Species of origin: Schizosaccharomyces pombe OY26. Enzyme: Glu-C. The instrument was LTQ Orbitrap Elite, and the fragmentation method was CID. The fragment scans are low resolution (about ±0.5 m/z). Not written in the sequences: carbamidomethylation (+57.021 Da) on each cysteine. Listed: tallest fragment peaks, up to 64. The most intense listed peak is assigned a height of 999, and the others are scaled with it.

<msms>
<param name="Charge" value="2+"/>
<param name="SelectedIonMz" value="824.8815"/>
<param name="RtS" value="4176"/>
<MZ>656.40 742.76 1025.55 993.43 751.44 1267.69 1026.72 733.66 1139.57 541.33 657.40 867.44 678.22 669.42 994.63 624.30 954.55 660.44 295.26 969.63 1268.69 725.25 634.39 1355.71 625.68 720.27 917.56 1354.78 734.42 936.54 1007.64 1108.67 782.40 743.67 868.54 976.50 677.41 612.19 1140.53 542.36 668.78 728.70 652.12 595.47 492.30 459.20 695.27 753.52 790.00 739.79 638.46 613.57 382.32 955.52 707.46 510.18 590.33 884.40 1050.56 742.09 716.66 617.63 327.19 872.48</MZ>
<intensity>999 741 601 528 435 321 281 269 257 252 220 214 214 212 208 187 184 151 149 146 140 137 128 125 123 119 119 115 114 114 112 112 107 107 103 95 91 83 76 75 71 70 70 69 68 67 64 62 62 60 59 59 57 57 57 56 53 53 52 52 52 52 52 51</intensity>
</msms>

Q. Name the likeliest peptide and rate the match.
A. GLRVDDPNSANQSFE (0.99)

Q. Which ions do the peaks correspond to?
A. 295.26 is y2, 327.19 is b3, 382.32 is y3, 492.30 is y4-H2O, 510.18 is y4, 541.33 is b5, 542.36 is b5 isotope, 624.30 is y5, 634.39 is b12++, 638.46 is b6-H2O, 656.40 is b6, 657.40 is b6 isotope, 677.41 is y6-H2O, 678.22 is y6-NH3 or b13++, 695.27 is y6, 739.79 is y13++, 751.44 is b14++, 753.52 is b7, 782.40 is y7, 867.44 is b8, 868.54 is b8 isotope, 936.54 is b9-H2O, 954.55 is b9, 955.52 is b9 isotope, 976.50 is y9-NH3, 993.43 is y9, 994.63 is y9 isotope, 1025.55 is b10, 1026.72 is b10 isotope, 1139.57 is b11, 1140.53 is b11 isotope, 1267.69 is b12, 1268.69 is b12 isotope, 1354.78 is b13

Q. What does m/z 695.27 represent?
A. m/z 695.27 is identified as y6, representing the last 6 residues (ANQSFE), charge 1+.

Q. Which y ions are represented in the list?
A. y2, y3, y4, y5, y6, y7, y9 and y13.